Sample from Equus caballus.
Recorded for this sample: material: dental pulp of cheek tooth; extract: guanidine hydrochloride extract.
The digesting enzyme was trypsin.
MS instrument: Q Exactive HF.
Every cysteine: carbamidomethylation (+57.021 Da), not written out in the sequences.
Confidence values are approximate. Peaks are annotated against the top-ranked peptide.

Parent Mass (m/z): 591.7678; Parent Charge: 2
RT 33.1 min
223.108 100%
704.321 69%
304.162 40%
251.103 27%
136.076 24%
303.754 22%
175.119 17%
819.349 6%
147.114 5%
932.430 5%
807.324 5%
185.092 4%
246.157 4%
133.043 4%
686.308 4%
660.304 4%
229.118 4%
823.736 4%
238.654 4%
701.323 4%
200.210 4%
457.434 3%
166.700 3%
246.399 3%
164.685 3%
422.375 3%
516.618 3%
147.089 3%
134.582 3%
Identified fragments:
mz,ion
175.119,y1
304.162,y2
704.321,y6
819.349,y7
932.430,y8
251.103,b2
686.308,y6-H2O
223.108,a2
185.092,internal-PS
229.118,internal-LD
136.076,imm(Y)
Plausible peptides:
* SYLDPSTDER (confident, 99%)
Modified residues: none | Theoretical neutral mass: 1181.5200 Da | Precursor mass error: +0.8 ppm | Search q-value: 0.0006 | Protein match: Plectin (PLEC, A0A9L0RSR0) | Location: 4075-4084 | Measured neutral mass: 1181.521 Da | Order not fixed by the main ion series: S1-Y2, P5-D8